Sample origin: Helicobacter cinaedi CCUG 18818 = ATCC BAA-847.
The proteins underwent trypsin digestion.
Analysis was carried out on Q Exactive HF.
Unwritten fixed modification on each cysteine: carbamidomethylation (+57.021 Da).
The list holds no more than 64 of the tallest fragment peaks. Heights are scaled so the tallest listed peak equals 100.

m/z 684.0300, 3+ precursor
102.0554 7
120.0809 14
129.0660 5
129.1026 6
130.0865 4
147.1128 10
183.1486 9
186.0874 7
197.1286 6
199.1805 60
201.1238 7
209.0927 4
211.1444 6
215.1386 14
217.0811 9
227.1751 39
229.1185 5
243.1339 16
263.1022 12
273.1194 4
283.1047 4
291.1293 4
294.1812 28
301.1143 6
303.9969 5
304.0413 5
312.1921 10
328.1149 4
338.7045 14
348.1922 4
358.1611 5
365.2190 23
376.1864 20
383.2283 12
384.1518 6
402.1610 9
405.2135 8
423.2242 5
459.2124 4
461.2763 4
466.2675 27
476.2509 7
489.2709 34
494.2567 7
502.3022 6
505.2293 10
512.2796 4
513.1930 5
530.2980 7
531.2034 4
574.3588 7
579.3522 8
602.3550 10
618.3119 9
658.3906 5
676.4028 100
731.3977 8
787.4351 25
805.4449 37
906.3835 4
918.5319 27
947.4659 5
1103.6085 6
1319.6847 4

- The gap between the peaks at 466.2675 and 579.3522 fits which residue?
  A gap of 113.0847 fits leucine or isoleucine (L/I), residue mass 113.0841.

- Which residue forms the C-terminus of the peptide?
  Residue: lysine (K).

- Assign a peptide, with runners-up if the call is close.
  IIFDIETDGQIEPLTAFK
Match probability: 99%
Lower-ranked matches: none

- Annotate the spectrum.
  102.0554  immonium E
120.0809  immonium F
129.1026  y1-H2O
130.0865  y1-NH3
147.1128  y1
183.1486  int. PL-CO
186.0874  int. GQ
197.1286  int. LT-H2O
199.1805  a2
201.1238  int. DI-CO
211.1444  int. PL
215.1386  int. LT
217.0811  int. TD
227.1751  b2
229.1185  int. DI
243.1339  int. IE
263.1022  int. FD
294.1812  y2
301.1143  int. DGQ
312.1921  int. PLT
338.7045  y6²⁺
348.1922  y3-NH3
358.1611  int. DIE
365.2190  y3
376.1864  int. IFD
383.2283  int. PLTA
402.1610  int. TDGQ
461.2763  a4
466.2675  y4
489.2709  b4
505.2293  int. FDIE
530.2980  int. PLTAF
574.3588  a5
579.3522  y5
602.3550  b5
658.3906  y6-H2O
676.4028  y6
731.3977  b6
787.4351  y7-H2O
805.4449  y7
918.5319  y8
947.4659  b8
1103.6085  y10
1319.6847  y12

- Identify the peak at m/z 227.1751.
  That's b2 at m/z 227.1751, in other words the first 2 residues (II), charge 1+.